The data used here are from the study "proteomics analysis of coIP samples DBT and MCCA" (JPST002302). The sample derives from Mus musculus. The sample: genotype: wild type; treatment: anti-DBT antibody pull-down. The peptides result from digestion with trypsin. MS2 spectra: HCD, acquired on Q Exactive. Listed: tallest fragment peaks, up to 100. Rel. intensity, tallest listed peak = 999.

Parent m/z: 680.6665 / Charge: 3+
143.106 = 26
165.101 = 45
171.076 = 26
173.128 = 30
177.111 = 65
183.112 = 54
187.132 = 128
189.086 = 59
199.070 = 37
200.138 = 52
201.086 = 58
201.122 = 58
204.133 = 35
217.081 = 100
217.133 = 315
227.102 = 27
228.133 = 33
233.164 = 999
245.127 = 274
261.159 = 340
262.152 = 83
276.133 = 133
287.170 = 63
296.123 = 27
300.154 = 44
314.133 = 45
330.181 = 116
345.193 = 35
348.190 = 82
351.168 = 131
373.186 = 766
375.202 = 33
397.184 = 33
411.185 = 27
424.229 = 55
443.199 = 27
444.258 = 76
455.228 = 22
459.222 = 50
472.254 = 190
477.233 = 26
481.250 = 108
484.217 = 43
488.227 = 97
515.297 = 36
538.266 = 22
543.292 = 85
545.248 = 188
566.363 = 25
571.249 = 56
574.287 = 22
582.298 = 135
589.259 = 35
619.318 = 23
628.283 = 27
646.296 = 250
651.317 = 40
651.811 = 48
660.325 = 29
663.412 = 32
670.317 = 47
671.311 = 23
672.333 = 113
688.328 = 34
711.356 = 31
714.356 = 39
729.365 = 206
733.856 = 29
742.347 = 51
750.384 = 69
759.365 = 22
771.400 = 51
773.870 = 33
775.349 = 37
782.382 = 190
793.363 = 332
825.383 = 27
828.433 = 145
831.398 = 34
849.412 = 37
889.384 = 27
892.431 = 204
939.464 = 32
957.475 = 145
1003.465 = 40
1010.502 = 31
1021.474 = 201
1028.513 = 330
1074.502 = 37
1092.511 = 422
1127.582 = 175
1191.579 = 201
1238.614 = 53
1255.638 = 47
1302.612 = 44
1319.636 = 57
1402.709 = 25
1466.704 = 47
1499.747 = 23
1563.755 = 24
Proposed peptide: FLSQ(deam)PFQVAEVFTGHM(ox)GK
Estimated confidence: near certain
Could also be: none
Modifications: deamidation on Q4 and oxidation on M16
Theoretical neutral mass: 2038.9822 Da
Share of listed intensity explained: 87%
Cleavages seen: 15 of 17
Protein match: ATP synthase F(1) complex catalytic subunit beta, mitochondrial (Atp5f1b, P56480)
Position in protein: 463-480
Taxon: Mus musculus
Measured neutral mass: 2038.978 Da
Residues whose order the peaks leave open: F1-L2, G17-K18
Peak assignments: 233.164 a2, 373.186 int(PFQ), 1092.511 y10, 261.159 b2, 793.363 y7, 1028.513 y10-CH4SO, 217.133 int(PF-CO), 245.127 int(PF), 646.296 y6, 729.365 y7-CH4SO, 892.431 y8, 1021.474 y9, 1191.579 y11, 472.254 int(PFQV), 782.382 y14 2+, 545.248 y5, 1127.582 y11-CH4SO, 828.433 y8-CH4SO, 957.475 y9-CH4SO, 582.298 y6-CH4SO, 276.133 int(FQ), 351.168 y3, 330.181 b3-H2O, 672.333 int(PFQVAE), 481.250 y5-CH4SO, 217.081 int(SQ(deam)), 488.227 y4, 543.292 int(PFQVA), 348.190 b3, 750.384 y14-CH4SO 2+, 287.170 y3-CH4SO, 189.086 int(SQ(deam)-CO), 201.086 int(AE), 201.122 int(LS), 1319.636 y12, 424.229 y4-CH4SO, 183.112 int(LS-H2O), 200.138 int(QV-CO), 459.222 b4-H2O, 651.811 y12-NH3 2+, 1255.638 y12-CH4SO, 1466.704 y13, 314.133 int(SQ(deam)P), 1302.612 y12-NH3, 300.154 int(VAE), 651.317 y12-H2O 2+, 1003.465 y9-H2O, 199.070 int(SQ(deam)-H2O), 1074.502 y10-H2O, 775.349 y7-H2O, 849.412 b7, 204.133 y2, 831.398 b7-H2O, 375.202 int(FQV), 228.133 int(QV), 397.184 y7 2+, 773.870 y14-NH3 2+, 173.128 int(LS-CO), 660.325 y12 2+, 733.856 y13 2+, 227.102 int(Q(deam)P), 628.283 y6-H2O, 296.123 int(SQ(deam)P-H2O), 443.199 int(FTGH), 477.233 b4, 1402.709 y13-CH4SO, 1563.755 y14, 574.287 b5